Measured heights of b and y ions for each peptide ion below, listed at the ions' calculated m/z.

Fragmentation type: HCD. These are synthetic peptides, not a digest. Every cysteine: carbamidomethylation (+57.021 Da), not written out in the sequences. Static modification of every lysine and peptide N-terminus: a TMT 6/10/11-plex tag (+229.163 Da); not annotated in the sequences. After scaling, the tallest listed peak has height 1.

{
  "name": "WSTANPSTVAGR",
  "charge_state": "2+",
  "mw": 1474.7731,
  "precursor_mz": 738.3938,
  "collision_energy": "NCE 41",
  "peaks": [[175.119,0.640,"y1+"],[232.140,0.150,"y2+"],[303.178,0.210,"y3+"],[402.246,0.160,"y4+"],[416.250,0.460,"b1+"],[503.294,0.410,"y5+"],[590.326,0.050,"y6+"],[604.329,0.380,"b3+"],[675.366,0.520,"b4+"],[687.378,0.460,"y7+"],[789.409,1.000,"b5+"],[801.421,0.130,"y8+"],[872.458,0.170,"y9+"],[886.462,0.030,"b6+"],[973.506,0.190,"y10+"],[1060.538,0.340,"y11+"],[1074.542,0.040,"b8+"]]
}

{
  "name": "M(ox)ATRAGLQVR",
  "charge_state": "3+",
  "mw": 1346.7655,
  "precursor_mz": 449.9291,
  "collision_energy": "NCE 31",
  "peaks": [[175.119,0.990,"y1+"],[258.169,0.050,"y4++"],[274.187,0.100,"y2+"],[353.199,0.060,"b4++"],[400.248,0.260,"y7++"],[402.246,0.240,"y3+"],[417.229,0.420,"b6++"],[450.772,0.140,"y8++"],[473.771,0.150,"b7++"],[486.291,1.000,"y9++"],[515.330,0.200,"y4+"],[537.800,0.220,"b8++"],[572.352,0.410,"y5+"],[587.334,0.230,"b9++"],[643.389,0.510,"y6+"],[971.574,0.080,"y9+"]]
}

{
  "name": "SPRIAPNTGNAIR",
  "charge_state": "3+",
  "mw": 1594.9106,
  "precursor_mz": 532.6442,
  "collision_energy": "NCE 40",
  "peaks": [[175.119,0.670,"y1+"],[285.682,0.330,"b3++"],[288.203,0.050,"y2+"],[317.202,0.260,"b1+"],[342.224,0.050,"b4++"],[359.240,0.060,"y3+"],[377.742,0.080,"b5++"],[421.728,0.110,"y8++"],[426.269,0.010,"b6++"],[457.246,0.020,"y9++"],[473.283,0.040,"y4+"],[483.290,0.140,"b7++"],[530.305,0.170,"y5+"],[533.814,0.070,"b8++"],[562.325,0.260,"b9++"],[570.356,0.020,"b3+"],[619.346,1.000,"b10++"],[631.352,0.190,"y6+"],[640.365,0.150,"y12++"],[654.865,0.390,"b11++"],[711.407,0.130,"b12++"],[745.395,0.210,"y7+"],[754.477,0.030,"b5+"],[842.448,0.530,"y8+"],[913.485,0.150,"y9+"],[965.573,0.010,"b7+"],[1026.569,0.090,"y10+"],[1123.642,0.020,"b9+"],[1237.685,0.030,"b10+"],[1308.722,0.020,"b11+"]]
}

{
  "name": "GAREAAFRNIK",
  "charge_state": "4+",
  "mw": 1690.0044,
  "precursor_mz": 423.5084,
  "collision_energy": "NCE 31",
  "peaks": [[120.081,0.086,"imm(F)"],[257.669,0.286,"b3++"],[322.190,0.114,"b4++"],[357.708,0.057,"b5++"],[358.229,0.114,"b2+"],[363.544,0.286,"b8+++"],[376.276,1.000,"y1+"],[393.227,0.143,"b6++"],[401.558,0.171,"b9+++"],[439.253,0.057,"b10+++"],[453.790,0.171,"y5++"],[466.761,0.229,"b7++"],[524.827,0.428,"y7++"],[544.812,0.057,"b8++"],[589.348,0.314,"y8++"],[603.403,0.171,"y3+"]]
}

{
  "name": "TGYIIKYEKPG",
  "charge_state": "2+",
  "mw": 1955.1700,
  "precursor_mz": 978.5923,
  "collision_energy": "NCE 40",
  "peaks": [[173.092,0.070,"y2+"],[331.218,0.270,"b1+"],[388.239,0.360,"b2+"],[530.350,0.310,"y3+"],[551.303,1.000,"b3+"],[567.868,0.060,"b6++"],[590.361,0.040,"y6++"],[646.903,0.050,"y7++"],[649.400,0.110,"b7++"],[659.393,0.160,"y4+"],[664.387,0.830,"b4+"],[713.921,0.140,"b8++"],[777.471,0.390,"b5+"],[822.456,0.240,"y5+"],[892.550,0.170,"b9++"],[1134.729,0.410,"b6+"],[1179.714,0.110,"y6+"],[1292.798,0.080,"y7+"],[1297.792,0.100,"b7+"],[1426.835,0.190,"b8+"]]
}

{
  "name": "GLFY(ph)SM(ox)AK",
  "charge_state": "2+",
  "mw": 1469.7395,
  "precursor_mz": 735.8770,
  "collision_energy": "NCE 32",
  "peaks": [[287.192,0.620,"b1+"],[376.276,0.870,"y1+"],[400.276,1.000,"b2+"],[447.313,0.480,"y2+"],[547.344,0.590,"b3+"],[594.348,0.090,"y3+"],[681.380,0.300,"y4+"],[790.374,0.380,"b4+"],[877.406,0.160,"b5+"],[924.410,0.160,"y5+"],[1024.441,0.080,"b6+"],[1071.478,0.250,"y6+"],[1095.478,0.150,"b7+"],[1184.562,0.080,"y7+"]]
}

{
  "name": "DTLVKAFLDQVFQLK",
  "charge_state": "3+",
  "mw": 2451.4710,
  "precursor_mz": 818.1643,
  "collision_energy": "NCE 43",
  "peaks": [[345.197,0.470,"b1+"],[376.276,0.690,"y1+"],[446.245,0.430,"b2+"],[489.360,0.480,"y2+"],[508.331,0.420,"b5++"],[543.850,0.390,"b6++"],[559.329,0.640,"b3+"],[617.384,0.430,"b7++"],[658.397,0.480,"b4+"],[673.926,0.140,"b8++"],[731.440,1.000,"b9++"],[764.487,0.410,"y4+"],[795.469,0.320,"b10++"],[845.003,0.080,"b11++"],[863.555,0.120,"y5+"],[898.048,0.010,"y11++"],[918.537,0.030,"b12++"],[982.567,0.010,"b13++"],[991.614,0.110,"y6+"],[1015.655,0.130,"b5+"],[1086.692,0.080,"b6+"],[1106.641,0.080,"y7+"],[1219.725,0.030,"y8+"],[1233.761,0.060,"b7+"],[1346.845,0.010,"b8+"],[1366.793,0.030,"y9+"],[1437.830,0.030,"y10+"],[1461.872,0.080,"b9+"],[1589.930,0.020,"b10+"]]
}

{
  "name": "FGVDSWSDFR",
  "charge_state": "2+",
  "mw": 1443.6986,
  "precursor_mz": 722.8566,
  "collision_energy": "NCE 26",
  "peaks": [[175.119,0.060,"y1+"],[322.187,1.000,"y2+"],[377.239,0.050,"b1+"],[434.260,0.020,"b2+"],[533.328,0.040,"b3+"],[648.355,0.260,"b4+"],[735.387,0.030,"b5+"],[797.358,0.220,"y6+"],[912.385,0.030,"y7+"],[921.467,0.030,"b6+"],[1008.499,0.030,"b7+"],[1068.474,0.060,"y9+"],[1123.526,0.760,"b8+"],[1270.594,0.030,"b9+"]]
}

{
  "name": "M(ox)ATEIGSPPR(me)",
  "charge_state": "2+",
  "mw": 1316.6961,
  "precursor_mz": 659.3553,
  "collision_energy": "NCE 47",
  "peaks": [[189.135,0.930,"y1+"],[286.187,0.280,"y2+"],[377.206,0.220,"b1+"],[383.240,1.000,"y3+"],[448.243,0.100,"b2+"],[470.272,0.150,"y4+"],[527.294,0.340,"y5+"],[549.290,0.090,"b3+"],[640.378,0.410,"y6+"],[678.333,0.270,"b4+"],[769.420,0.500,"y7+"],[791.417,0.060,"b5+"],[848.439,0.050,"b6+"],[870.468,0.210,"y8+"],[935.471,0.020,"b7+"],[941.505,0.430,"y9+"]]
}

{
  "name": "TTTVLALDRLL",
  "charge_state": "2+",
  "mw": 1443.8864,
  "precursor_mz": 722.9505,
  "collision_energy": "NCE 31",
  "peaks": [[245.186,0.047,"y2+"],[331.218,0.256,"b1+"],[401.287,0.768,"y3+"],[432.266,0.128,"b2+"],[516.314,0.058,"y4+"],[533.313,0.116,"b3+"],[600.861,1.000,"b9++"],[629.398,0.070,"y5+"],[632.382,0.267,"b4+"],[657.403,0.349,"b10++"],[700.435,0.221,"y6+"],[745.466,0.302,"b5+"],[813.519,0.209,"y7+"],[816.503,0.314,"b6+"],[912.588,0.105,"y8+"],[929.587,0.081,"b7+"],[1013.635,0.151,"y9+"],[1044.614,0.453,"b8+"],[1114.683,0.256,"y10+"]]
}

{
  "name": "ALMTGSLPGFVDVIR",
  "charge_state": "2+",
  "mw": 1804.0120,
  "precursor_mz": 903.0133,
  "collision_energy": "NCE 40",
  "peaks": [[175.119,0.710,"y1+"],[288.203,0.110,"y2+"],[301.207,1.000,"b1+"],[387.271,0.910,"y3+"],[414.291,0.750,"b2+"],[502.298,0.090,"y4+"],[545.332,0.390,"b3+"],[601.367,0.050,"y5+"],[646.380,0.170,"b4+"],[703.401,0.240,"b5+"],[748.435,0.040,"y6+"],[790.433,0.610,"b6+"],[805.457,0.040,"y7+"],[902.509,0.430,"y8+"],[903.517,0.590,"b7+"],[1015.594,0.060,"y9+"],[1057.591,0.080,"b9+"],[1102.625,0.060,"y10+"],[1159.647,0.160,"y11+"],[1204.660,0.030,"b10+"],[1260.695,0.170,"y12+"],[1391.735,0.140,"y13+"],[1418.755,0.040,"b12+"],[1504.819,0.110,"y14+"]]
}

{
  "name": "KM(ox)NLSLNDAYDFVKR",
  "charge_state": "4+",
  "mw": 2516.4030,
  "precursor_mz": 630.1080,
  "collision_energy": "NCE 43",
  "peaks": [[175.119,0.470,"y1+"],[266.692,0.030,"y2++"],[294.218,0.110,"b1++"],[316.226,0.030,"y3++"],[367.735,0.010,"b2++"],[389.760,1.000,"y4++"],[424.757,0.060,"b3++"],[447.274,0.050,"y5++"],[481.299,0.030,"b4++"],[524.815,0.080,"b5++"],[528.806,0.040,"y6++"],[532.377,0.030,"y2+"],[564.324,0.470,"y7++"],[581.357,0.030,"b6++"],[587.428,0.050,"b1+"],[621.838,0.040,"y8++"],[631.445,0.020,"y3+"],[638.378,0.020,"b7++"],[678.859,0.070,"y9++"],[695.892,0.090,"b8++"],[731.410,0.020,"b9++"],[735.401,0.060,"y10++"],[778.514,0.080,"y4+"],[778.917,0.070,"y11++"],[835.459,0.010,"y12++"],[892.481,0.020,"y13++"],[893.541,0.050,"y5+"],[1056.604,0.040,"y6+"],[1127.641,0.040,"y7+"],[1242.668,0.020,"y8+"],[1356.711,0.030,"y9+"],[1556.827,0.020,"y11+"]]
}

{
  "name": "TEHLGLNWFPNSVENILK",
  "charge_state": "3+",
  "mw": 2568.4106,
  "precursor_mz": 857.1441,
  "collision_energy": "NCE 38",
  "peaks": [[299.163,0.100,"b3++"],[331.218,0.020,"b1+"],[355.705,0.090,"b4++"],[376.276,0.420,"y1+"],[384.216,0.440,"b5++"],[440.758,0.200,"b6++"],[460.260,0.140,"b2+"],[489.360,0.570,"y2+"],[497.780,1.000,"b7++"],[590.819,0.300,"b8++"],[597.319,0.340,"b3+"],[602.444,0.140,"y3+"],[621.866,0.040,"y9++"],[664.353,0.050,"b9++"],[710.403,0.180,"b4+"],[716.487,0.200,"y4+"],[767.425,0.130,"b5+"],[845.529,0.220,"y5+"],[880.509,0.110,"b6+"],[944.598,0.060,"y6+"],[994.552,0.160,"b7+"],[1031.630,0.060,"y7+"],[1145.673,0.040,"y8+"],[1180.631,0.070,"b8+"],[1242.725,0.210,"y9+"],[1327.700,0.050,"b9+"],[1389.794,0.010,"y10+"]]
}